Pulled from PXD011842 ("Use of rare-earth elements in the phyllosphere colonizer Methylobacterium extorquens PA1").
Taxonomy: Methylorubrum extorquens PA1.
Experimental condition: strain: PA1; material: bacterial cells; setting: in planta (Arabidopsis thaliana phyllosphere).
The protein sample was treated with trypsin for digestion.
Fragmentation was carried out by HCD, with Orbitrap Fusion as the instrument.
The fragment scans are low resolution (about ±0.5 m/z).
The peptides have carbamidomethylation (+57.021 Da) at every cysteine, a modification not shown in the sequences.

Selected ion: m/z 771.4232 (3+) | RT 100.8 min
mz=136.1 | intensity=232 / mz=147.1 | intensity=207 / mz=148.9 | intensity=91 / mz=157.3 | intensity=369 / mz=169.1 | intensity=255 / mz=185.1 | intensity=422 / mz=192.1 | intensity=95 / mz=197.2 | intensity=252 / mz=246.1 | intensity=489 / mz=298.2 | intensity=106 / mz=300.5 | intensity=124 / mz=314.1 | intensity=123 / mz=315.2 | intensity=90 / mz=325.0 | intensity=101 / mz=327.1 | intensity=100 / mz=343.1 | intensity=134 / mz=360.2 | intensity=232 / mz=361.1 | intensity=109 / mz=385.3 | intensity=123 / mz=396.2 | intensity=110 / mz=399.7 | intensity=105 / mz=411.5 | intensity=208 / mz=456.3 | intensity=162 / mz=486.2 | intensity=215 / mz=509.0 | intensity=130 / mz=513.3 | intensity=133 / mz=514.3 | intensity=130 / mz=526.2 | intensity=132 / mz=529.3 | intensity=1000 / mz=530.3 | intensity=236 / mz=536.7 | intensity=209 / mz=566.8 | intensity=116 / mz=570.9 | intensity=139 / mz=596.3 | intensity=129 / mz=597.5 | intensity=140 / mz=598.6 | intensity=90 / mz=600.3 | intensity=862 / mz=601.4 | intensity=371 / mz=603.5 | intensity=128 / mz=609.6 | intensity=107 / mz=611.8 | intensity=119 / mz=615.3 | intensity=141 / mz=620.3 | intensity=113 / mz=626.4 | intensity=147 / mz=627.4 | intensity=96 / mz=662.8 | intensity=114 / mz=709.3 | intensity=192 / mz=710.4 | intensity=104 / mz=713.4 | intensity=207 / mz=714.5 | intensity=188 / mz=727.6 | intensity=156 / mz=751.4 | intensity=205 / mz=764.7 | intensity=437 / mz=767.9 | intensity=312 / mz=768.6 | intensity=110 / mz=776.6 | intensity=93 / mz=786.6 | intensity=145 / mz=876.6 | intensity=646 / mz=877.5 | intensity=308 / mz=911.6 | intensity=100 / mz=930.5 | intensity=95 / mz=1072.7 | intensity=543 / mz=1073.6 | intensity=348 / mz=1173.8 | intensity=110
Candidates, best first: {"AIEAAGLTLADITPVYLAPADAR": "99%"}
Elemental formula: C104H170N26O33
Backbone bonds with an ion: 15 of 22
Measured neutral mass: 2311.248 Da
Order not shown by the fragments: A1-I2, L9-A10, D11-I12, P14-V15, P19-D21, A22-R23
Annotation: Y immonium (136.1); a2 or y1-18 (157.3); b2 (185.1); y2 (246.1); b3 (314.1); y3-18 (343.1); b4 (385.3); b5 (456.3); b6 (513.3); y5 (529.3); y5 isotope (530.3); y6 (600.3); y6 isotope (601.4); b13-18(2+) (611.8); b7 (626.4); y7 (713.4); b8 (727.6); y8 (876.6); y8 isotope (877.5); b10 (911.6); y10 (1072.7); y10 isotope (1073.6); y11 (1173.8)